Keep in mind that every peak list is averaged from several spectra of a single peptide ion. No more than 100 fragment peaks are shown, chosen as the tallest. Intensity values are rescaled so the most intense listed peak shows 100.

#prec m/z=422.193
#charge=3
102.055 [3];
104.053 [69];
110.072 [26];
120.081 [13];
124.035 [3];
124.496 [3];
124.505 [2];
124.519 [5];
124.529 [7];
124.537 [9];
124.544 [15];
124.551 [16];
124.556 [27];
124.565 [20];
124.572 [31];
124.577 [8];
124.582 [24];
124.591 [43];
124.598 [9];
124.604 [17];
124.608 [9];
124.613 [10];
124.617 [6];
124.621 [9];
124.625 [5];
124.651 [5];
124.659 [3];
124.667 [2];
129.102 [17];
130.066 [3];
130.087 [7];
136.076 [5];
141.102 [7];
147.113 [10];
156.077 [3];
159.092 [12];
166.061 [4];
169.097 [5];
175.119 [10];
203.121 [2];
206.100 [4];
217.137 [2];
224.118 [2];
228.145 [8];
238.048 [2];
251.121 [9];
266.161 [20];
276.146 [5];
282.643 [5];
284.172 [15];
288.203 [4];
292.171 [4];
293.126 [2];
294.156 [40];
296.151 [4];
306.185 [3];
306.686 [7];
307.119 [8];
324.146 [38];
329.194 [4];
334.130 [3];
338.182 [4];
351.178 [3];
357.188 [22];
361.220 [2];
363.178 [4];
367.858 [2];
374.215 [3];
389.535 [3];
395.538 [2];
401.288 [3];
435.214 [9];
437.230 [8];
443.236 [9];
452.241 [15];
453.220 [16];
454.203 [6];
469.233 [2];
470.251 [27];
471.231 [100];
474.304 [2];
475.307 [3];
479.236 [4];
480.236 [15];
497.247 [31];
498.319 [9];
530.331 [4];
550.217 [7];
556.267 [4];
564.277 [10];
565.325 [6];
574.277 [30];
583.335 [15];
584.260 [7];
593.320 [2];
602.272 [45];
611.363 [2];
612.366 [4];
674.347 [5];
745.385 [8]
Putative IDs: {"RAENMLWH[+79.9663]K": 0.99}
Calculated mass: 1263.5584 Da | Explained intensity: 36% | Backbone bonds with an ion: 6 of 8 | Stretches of unproven order: R1-A2, W7-H8
Peaks accounted for: 102.055 -> immonium E, 104.053 -> immonium M, 110.072 -> immonium H, 129.102 -> y1-H2O, 130.087 -> y1-NH3, 147.113 -> y1, 159.092 -> immonium W, 228.145 -> b2, 293.126 -> b5-NH3++, 329.194 -> a3, 357.188 -> b3, 389.535 -> prec-H3PO4+++, 443.236 -> a4, 453.220 -> b4-H2O, 454.203 -> b4-NH3, 471.231 -> b4, 550.217 -> y3, 574.277 -> a5, 584.260 -> b5-H2O, 602.272 -> b5

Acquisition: The material is from Escherichia coli. Which fragmentation method? HCD.